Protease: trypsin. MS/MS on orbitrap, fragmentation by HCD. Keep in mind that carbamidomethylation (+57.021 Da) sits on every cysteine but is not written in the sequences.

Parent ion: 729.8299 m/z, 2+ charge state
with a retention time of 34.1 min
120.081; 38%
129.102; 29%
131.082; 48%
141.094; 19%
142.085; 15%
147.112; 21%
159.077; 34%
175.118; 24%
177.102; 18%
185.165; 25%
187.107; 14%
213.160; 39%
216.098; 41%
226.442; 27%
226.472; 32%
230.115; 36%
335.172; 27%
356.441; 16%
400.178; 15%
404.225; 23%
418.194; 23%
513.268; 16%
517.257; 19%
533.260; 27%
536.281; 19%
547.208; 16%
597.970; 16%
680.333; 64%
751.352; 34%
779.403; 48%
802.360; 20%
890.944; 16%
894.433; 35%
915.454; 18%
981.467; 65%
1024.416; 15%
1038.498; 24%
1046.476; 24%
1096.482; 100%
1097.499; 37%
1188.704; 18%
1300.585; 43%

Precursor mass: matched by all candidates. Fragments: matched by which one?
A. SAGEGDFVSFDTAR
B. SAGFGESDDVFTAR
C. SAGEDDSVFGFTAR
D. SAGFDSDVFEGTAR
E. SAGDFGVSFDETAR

D

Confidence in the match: 0.99
Peak annotations: 120.081 [immonium F], 131.082 [a2], 159.077 [b2], 175.118 [y1], 216.098 [b3], 230.115 [GTA internal], 404.225 [y4], 533.260 [y5], 547.208 [b6-18], 680.333 [y6], 779.403 [y7], 894.433 [y8], 981.467 [y9], 1096.482 [y10], 1300.585 [y12]